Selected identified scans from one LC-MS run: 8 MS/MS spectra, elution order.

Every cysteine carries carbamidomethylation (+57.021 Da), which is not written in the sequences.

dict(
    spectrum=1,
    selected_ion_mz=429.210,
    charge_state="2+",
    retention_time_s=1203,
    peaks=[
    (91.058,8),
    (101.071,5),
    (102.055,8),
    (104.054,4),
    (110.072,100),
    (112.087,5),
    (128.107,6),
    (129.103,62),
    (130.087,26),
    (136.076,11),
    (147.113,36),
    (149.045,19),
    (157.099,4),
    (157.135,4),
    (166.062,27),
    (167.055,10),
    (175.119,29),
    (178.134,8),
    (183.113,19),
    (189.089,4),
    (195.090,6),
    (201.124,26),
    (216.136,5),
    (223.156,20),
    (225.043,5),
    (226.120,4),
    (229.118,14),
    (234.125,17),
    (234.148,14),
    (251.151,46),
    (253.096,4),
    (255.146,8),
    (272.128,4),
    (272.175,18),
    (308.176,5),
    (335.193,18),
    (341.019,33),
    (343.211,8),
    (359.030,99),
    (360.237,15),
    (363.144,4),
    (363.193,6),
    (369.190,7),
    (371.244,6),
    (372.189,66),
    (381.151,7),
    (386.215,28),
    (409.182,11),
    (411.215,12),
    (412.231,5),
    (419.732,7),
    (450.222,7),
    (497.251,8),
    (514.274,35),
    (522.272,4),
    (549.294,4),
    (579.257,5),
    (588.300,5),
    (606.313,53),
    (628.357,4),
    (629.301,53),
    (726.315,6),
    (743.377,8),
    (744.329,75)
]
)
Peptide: LDDQNPR, probability 0.99
Modifications: none | Precursor neutral mass: 856.405 Da
Labelled peaks:
175.119 → y1
272.175 → y2
386.215 → y3
514.274 → y4
629.301 → y5
744.329 → y6
229.118 → b2
255.146 → y2-NH3
369.190 → y3-NH3
497.251 → y4-NH3
726.315 → y6-H2O
201.124 → a2
101.071 → Q immonium
112.087 → R-NH3 immonium

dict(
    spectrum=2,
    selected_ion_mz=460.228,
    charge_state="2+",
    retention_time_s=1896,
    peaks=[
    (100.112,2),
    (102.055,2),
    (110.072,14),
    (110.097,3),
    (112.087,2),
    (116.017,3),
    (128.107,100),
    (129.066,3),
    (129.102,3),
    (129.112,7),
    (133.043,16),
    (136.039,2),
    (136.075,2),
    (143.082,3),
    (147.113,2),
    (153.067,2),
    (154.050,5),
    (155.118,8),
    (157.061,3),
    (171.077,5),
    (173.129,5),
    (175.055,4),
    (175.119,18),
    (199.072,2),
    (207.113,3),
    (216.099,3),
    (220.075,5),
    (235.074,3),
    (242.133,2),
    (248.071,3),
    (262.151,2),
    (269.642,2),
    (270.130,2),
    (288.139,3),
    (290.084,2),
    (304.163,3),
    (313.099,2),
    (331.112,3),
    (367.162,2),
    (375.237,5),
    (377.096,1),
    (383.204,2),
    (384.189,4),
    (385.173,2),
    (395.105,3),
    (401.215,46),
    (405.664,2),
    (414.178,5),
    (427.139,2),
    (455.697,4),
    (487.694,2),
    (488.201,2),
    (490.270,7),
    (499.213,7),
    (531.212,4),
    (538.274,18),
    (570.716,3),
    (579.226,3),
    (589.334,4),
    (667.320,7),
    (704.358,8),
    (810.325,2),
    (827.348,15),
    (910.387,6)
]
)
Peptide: TNDVDISR, probability 0.90
Modifications: none | Precursor neutral mass: 918.441 Da
Labelled peaks:
175.119 → y1
262.151 → y2
375.237 → y3
589.334 → y5
704.358 → y6
216.099 → b2
199.072 → b2-NH3
112.087 → R-NH3 immonium

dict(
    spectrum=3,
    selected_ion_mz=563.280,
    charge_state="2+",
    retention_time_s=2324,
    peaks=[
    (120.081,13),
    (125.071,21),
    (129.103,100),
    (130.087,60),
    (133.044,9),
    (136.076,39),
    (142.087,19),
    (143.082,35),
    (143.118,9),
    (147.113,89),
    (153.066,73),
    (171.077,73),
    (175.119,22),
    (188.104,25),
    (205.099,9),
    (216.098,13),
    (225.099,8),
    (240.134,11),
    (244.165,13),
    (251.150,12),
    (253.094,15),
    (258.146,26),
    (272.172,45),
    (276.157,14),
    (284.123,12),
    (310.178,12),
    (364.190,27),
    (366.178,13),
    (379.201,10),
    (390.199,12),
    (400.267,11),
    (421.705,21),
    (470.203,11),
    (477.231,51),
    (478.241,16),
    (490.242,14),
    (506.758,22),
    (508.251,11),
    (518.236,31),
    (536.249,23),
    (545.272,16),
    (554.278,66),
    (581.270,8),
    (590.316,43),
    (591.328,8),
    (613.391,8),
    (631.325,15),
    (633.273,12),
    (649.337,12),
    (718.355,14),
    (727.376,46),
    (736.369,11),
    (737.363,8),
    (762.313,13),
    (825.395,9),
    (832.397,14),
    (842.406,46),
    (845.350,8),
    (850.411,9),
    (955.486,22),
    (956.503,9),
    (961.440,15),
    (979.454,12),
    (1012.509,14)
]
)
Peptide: [+42.0106]-AGLDHLSNEK, probability 0.99
Modifications: acetylation on the N-terminus | Precursor neutral mass: 1124.545 Da
Labelled peaks:
147.113 → y1
276.157 → y2
390.199 → y3
477.231 → y4
590.316 → y5
727.376 → y6
364.190 → y6^2+
842.406 → y7
421.705 → y7^2+
955.486 → y8
1012.509 → y9
506.758 → y9^2+
171.077 → b2
536.249 → b5
649.337 → b6
736.369 → b7
850.411 → b8
979.454 → b9
129.103 → y1-H2O
130.087 → y1-NH3
258.146 → y2-H2O
153.066 → b2-H2O
518.236 → b5-H2O
631.325 → b6-H2O
718.355 → b7-H2O
832.397 → b8-H2O
961.440 → b9-H2O
143.082 → a2
508.251 → a5
554.278 → precursor-H2O^2+
225.099 → internal-DH-CO
251.150 → internal-HL
253.094 → internal-DH
366.178 → internal-LDH

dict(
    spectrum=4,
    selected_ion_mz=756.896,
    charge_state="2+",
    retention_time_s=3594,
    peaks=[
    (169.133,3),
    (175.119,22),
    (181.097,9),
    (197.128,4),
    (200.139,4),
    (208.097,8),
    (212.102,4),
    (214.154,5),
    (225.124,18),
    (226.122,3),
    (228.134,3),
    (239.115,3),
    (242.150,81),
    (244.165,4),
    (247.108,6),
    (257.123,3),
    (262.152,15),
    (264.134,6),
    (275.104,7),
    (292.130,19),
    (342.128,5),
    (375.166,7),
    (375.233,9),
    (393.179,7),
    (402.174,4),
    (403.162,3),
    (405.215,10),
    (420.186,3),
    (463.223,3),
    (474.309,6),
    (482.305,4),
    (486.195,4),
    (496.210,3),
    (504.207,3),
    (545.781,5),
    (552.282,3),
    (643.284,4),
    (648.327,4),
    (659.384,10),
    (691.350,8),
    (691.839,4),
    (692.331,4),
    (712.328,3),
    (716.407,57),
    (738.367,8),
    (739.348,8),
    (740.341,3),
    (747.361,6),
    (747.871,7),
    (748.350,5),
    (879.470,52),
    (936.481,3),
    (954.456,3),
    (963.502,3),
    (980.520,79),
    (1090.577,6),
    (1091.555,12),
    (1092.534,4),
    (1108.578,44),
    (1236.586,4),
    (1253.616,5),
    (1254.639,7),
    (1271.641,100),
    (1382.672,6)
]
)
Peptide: IQYQTYGGQVISR, probability 0.99
Modifications: none | Precursor neutral mass: 1511.777 Da
Labelled peaks:
175.119 → y1
262.152 → y2
375.233 → y3
474.309 → y4
659.384 → y6
716.407 → y7
879.470 → y8
980.520 → y9
1108.578 → y10
1271.641 → y11
242.150 → b2
405.215 → b3
1090.577 → y10-H2O
1091.555 → y10-NH3
1382.672 → y12-NH3
691.350 → y12-H2O^2+
691.839 → y12-NH3^2+
225.124 → b2-NH3
214.154 → a2
200.139 → internal-QV-CO
228.134 → internal-QV
264.134 → internal-QY-CO
292.130 → internal-QY
375.166 → internal-YQT-H2O
393.179 → internal-YQT
420.186 → internal-QYQ

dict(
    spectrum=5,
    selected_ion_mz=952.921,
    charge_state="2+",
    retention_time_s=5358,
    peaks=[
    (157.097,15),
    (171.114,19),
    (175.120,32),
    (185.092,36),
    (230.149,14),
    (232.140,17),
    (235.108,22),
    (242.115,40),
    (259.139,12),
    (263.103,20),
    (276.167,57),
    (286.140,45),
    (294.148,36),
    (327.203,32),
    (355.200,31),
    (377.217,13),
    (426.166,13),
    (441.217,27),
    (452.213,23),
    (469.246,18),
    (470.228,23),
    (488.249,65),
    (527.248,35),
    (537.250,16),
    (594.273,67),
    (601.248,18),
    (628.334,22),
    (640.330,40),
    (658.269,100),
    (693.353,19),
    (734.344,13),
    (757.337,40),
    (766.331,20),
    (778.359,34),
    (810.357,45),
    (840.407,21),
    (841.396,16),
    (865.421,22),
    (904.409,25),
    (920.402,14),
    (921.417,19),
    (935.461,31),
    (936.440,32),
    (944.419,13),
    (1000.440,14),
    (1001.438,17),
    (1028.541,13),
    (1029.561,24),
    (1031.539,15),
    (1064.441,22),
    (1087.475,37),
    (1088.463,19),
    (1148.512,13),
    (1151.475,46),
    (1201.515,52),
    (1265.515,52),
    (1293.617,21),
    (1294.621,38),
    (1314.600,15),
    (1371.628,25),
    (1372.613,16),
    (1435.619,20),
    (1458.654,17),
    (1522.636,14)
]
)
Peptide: LGDPSGLNSCFVGCFM[+15.9949]K, probability 0.99
Modifications: oxidation on M16 | Precursor neutral mass: 1903.827 Da
Labelled peaks:
294.148 → y2
441.217 → y3
601.248 → y4
658.269 → y5
757.337 → y6
904.409 → y7
1064.441 → y8
1151.475 → y9
1265.515 → y10
1435.619 → y12
1522.636 → y13
810.357 → y14^2+
171.114 → b2
286.140 → b3
470.228 → b5
527.248 → b6
640.330 → b7
1001.438 → b10
1148.512 → b11
230.149 → y2-CH4SO
377.217 → y3-CH4SO
537.250 → y4-CH4SO
594.273 → y5-CH4SO
840.407 → y7-CH4SO
1000.440 → y8-CH4SO
1087.475 → y9-CH4SO
1201.515 → y10-CH4SO
1314.600 → y11-CH4SO
1371.628 → y12-CH4SO
1458.654 → y13-CH4SO
778.359 → y14-CH4SO^2+
452.213 → b5-H2O
944.419 → precursor-NH3^2+
242.115 → internal-PSG
355.200 → internal-PSGL

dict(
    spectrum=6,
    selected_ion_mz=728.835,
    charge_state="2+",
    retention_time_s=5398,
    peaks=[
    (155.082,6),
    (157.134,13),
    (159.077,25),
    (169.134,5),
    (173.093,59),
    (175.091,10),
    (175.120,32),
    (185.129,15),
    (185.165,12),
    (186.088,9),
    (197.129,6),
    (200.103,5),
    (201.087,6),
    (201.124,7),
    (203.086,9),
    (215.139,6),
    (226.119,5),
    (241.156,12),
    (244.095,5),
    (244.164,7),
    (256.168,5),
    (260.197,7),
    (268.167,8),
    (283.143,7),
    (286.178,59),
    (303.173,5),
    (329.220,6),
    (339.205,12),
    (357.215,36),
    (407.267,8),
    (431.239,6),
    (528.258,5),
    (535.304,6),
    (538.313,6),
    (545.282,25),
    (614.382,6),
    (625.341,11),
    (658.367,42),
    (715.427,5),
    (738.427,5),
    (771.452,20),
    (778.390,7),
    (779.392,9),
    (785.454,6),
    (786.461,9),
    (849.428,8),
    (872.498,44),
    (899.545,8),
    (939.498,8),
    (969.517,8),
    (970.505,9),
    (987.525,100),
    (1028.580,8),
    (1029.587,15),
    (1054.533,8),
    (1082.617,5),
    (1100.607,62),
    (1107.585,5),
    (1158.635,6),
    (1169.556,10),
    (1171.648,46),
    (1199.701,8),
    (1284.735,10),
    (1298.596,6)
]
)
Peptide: SAEDDSNLSMFLK, probability 0.90
Modifications: none | Precursor neutral mass: 1455.655 Da
Labelled peaks:
260.197 → y2
407.267 → y3
538.313 → y4
625.341 → y5
738.427 → y6
939.498 → y8
1054.533 → y9
1169.556 → y10
1298.596 → y11
159.077 → b2
Likely also present: TALAIDTIINQQR (2+, m/z 728.91): b2 173.093, y1 175.120, b3 286.178, b4 357.215, y3 431.239, y4 545.282, y5 658.367, y6 771.452, y7 872.498, y8 987.525, y9 1100.607, y10 1171.648, y11 1284.735

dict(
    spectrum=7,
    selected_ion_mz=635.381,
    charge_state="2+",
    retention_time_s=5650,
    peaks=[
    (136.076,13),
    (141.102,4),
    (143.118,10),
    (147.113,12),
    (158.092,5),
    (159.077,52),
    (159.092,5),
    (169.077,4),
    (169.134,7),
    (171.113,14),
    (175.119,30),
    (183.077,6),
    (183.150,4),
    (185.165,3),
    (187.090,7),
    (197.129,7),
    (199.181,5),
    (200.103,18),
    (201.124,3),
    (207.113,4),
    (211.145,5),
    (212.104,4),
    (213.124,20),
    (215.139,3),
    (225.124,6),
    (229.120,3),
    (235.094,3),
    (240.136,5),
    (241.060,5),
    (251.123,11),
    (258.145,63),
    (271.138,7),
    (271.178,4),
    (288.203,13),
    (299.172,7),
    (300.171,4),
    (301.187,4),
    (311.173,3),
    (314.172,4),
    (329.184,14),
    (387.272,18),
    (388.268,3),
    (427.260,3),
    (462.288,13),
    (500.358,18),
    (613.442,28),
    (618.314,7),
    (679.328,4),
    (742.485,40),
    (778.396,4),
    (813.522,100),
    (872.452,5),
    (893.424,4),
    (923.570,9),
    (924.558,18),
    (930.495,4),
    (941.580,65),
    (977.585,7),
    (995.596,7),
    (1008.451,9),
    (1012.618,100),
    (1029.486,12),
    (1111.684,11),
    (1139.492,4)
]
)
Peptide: SAVAQAELLVLR, probability 0.99
Modifications: none | Precursor neutral mass: 1268.747 Da
Labelled peaks:
175.119 → y1
288.203 → y2
387.272 → y3
500.358 → y4
613.442 → y5
742.485 → y6
813.522 → y7
941.580 → y8
1012.618 → y9
1111.684 → y10
159.077 → b2
258.145 → b3
329.184 → b4
158.092 → y1-NH3
271.178 → y2-NH3
923.570 → y8-H2O
924.558 → y8-NH3
462.288 → y8-H2O^2+
995.596 → y9-NH3
240.136 → b3-H2O
311.173 → b4-H2O
301.187 → a4
143.118 → internal-AV-CO
171.113 → internal-AV
200.103 → internal-AQ
299.172 → internal-VAQ
314.172 → internal-AEL

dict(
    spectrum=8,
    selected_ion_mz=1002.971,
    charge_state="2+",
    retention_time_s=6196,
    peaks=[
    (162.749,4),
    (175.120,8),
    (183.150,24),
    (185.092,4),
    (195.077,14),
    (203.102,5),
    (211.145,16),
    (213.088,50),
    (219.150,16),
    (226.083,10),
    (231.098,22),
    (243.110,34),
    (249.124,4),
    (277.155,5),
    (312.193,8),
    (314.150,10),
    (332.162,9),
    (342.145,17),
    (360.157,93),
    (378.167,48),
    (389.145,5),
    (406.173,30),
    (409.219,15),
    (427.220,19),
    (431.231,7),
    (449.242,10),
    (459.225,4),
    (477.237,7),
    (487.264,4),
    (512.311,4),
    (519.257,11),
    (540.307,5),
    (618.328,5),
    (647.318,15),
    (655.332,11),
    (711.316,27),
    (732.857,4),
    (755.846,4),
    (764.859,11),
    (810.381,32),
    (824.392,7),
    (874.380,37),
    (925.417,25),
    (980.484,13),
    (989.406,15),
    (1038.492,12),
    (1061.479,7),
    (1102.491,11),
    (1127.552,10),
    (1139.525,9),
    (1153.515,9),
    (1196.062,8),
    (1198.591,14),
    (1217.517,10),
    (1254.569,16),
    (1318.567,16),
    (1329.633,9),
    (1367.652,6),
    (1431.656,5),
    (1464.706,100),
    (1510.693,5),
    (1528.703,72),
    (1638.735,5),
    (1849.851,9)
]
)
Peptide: ETFVPLTDIDYPYM[+15.9949]RE, probability 0.99
Modifications: oxidation on M14 | Precursor neutral mass: 2003.927 Da
Labelled peaks:
711.316 → y5
874.380 → y6
989.406 → y7
1102.491 → y8
1217.517 → y9
1318.567 → y10
1431.656 → y11
1528.703 → y12
764.859 → y12^2+
231.098 → b2
378.167 → b3
477.237 → b4
647.318 → y5-CH4SO
810.381 → y6-CH4SO
1038.492 → y8-CH4SO
1153.515 → y9-CH4SO
1254.569 → y10-CH4SO
1367.652 → y11-CH4SO
1464.706 → y12-CH4SO
1510.693 → y12-H2O
732.857 → y12-CH4SO^2+
755.846 → y12-H2O^2+
213.088 → b2-H2O
360.157 → b3-H2O
459.225 → b4-H2O
203.102 → a2
449.242 → a4
183.150 → internal-PL-CO
211.145 → internal-PL
249.124 → internal-TF
312.193 → internal-PLT
427.220 → internal-PLTD
540.307 → internal-PLTDI
655.332 → internal-PLTDID
Likely also present: NQYLVLGVGTNPNGDHMAFGVNSVDSFR (3+, m/z 1003.48): y1 175.120, b2 243.110, b3 406.173, y3 409.219, b4 519.257, b5 618.328, y7 824.392, y9 980.484, y10 1127.552, y11 1198.591, y12 1329.633, y15 1638.735

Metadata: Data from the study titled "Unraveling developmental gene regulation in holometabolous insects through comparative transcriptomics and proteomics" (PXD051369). Sample organism: Bombyx mori. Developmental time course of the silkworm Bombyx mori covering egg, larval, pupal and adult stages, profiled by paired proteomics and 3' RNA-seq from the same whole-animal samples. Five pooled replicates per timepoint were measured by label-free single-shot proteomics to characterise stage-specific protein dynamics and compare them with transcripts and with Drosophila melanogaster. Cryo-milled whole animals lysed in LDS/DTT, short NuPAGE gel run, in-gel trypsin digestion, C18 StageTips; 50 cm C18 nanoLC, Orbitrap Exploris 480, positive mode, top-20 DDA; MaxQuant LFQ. The sample: material: whole animal; time: pupa, day 3 post-pupation; stage: pupa. The proteins underwent trypsin digestion. Instrument: Orbitrap Exploris 480, HCD.